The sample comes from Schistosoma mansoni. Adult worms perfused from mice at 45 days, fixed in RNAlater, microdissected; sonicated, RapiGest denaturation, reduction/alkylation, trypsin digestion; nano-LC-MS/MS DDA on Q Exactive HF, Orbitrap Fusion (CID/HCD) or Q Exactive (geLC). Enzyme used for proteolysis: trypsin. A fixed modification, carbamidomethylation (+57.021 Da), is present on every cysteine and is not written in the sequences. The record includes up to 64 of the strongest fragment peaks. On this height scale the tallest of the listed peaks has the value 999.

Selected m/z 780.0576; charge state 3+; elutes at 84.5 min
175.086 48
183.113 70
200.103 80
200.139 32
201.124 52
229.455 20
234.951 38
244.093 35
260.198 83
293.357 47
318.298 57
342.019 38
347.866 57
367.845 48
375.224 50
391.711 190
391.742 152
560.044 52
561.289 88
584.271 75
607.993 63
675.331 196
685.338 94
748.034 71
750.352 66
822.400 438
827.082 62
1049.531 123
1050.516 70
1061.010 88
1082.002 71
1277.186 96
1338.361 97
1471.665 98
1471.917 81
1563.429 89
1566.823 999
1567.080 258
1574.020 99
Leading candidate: LSANSEIFAQVENLFNGEDLK
Assignment confidence: 0.90
Intensity explained: 28% | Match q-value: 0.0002 | Observed mass: 2337.151 Da | Order taken from the database: L1-S2, A3-E12, N13-L14, G17-E18, L20-K21
Fragment matches:
175.086 48 n/a
183.113 70 b2-H2O
200.103 80 n/a
200.139 32 n/a
201.124 52 b2
229.455 20 n/a
234.951 38 n/a
244.093 35 n/a
260.198 83 y2
293.357 47 n/a
318.298 57 n/a
342.019 38 n/a
347.866 57 n/a
367.845 48 n/a
375.224 50 y3
391.711 190 n/a
391.742 152 n/a
560.044 52 n/a
561.289 88 y5
584.271 75 b6-H2O
607.993 63 n/a
675.331 196 y6
685.338 94 n/a
748.034 71 n/a
750.352 66 n/a
822.400 438 y7
827.082 62 n/a
1049.531 123 y9
1050.516 70 n/a
1061.010 88 y19-NH3++
1082.002 71 n/a
1277.186 96 n/a
1338.361 97 n/a
1471.665 98 n/a
1471.917 81 n/a
1563.429 89 n/a
1566.823 999 n/a
1567.080 258 n/a
1574.020 99 n/a